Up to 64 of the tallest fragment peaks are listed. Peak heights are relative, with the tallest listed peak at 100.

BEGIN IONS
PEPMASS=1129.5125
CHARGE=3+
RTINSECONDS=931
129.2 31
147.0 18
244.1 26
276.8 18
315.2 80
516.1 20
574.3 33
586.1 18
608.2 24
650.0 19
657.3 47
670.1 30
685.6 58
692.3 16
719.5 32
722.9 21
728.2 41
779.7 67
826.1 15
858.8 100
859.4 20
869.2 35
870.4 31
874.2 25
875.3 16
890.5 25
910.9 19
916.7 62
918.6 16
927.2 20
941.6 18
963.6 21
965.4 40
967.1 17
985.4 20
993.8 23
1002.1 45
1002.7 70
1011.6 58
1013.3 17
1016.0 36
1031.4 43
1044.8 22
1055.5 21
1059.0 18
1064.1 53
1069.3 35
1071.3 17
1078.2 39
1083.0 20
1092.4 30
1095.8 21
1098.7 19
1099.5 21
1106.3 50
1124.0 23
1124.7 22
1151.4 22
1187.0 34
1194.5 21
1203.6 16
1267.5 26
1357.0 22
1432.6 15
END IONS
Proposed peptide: AAAEDKAAAADAAGDAADNGTSKDGEDAADAAAAAPAK [90%]
Modified residues: none; Chemical formula: C135H216N42O60; Precursor mass error: +0.4 ppm; Share of listed intensity explained: 23%; Backbone bonds with an ion: 7 of 37; From protein: Bacchus (Bacc, Q9VQF7); Residues: 34-71; Precursor neutral mass: 3385.516 Da; Order not shown by the fragments: A1-A7, A8-D11, A12-D15, A17-N19, G20-A35, P36-A37
Assigned peaks: y1-18 = 129.2 | y1 = 147.0 | y3 = 315.2 | b6 or y13(2+) = 586.1 | b7 = 657.3 | b16(2+) = 685.6 | y19(2+) = 858.8 | y31(3+) = 910.9 | b11 = 985.4 | y23(2+) = 1044.8 | a13 or b25-18(2+) = 1099.5 | y31-17(2+) or y31-18(2+) = 1357.0

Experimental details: Species listed for the study: Drosophila melanogaster and Homo sapiens. Sample conditions: strain: S2. Proteins were proteolysed with trypsin. The instrument was Orbitrap Fusion. Fragments were measured at unit resolution, so match them within 0.5 m/z.